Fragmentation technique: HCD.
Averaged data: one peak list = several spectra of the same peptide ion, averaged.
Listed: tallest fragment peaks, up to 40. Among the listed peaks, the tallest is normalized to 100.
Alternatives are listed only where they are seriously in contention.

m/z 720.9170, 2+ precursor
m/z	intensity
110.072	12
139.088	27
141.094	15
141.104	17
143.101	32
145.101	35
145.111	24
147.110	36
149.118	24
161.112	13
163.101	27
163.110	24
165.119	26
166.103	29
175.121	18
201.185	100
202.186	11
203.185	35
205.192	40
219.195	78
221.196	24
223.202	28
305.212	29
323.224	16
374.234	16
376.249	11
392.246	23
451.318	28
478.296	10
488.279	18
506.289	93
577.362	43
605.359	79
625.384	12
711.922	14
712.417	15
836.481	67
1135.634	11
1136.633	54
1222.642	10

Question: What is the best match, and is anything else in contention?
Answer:
#1 [+304.2054]-SNVPNSSK[+304.2054]: 99%

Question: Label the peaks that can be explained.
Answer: 506.289 (b2) | 605.359 (b3) | 836.481 (y5) | 577.362 (a3) | 305.212 (tag ion) | 451.318 (y1) | 392.246 (b1) | 488.279 (b2-H2O) | 625.384 (y3) | 478.296 (a2)

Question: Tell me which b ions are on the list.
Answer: b1, b2 and b3.

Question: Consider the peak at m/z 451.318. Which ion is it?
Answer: Peak at m/z 451.318, assigned y1: the last residue (K), charge 1+.

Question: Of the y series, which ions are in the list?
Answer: y1, y3 and y5.

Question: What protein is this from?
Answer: Guanosine-inosine kinase (gsk, P0AEW6), residues 376 to 383.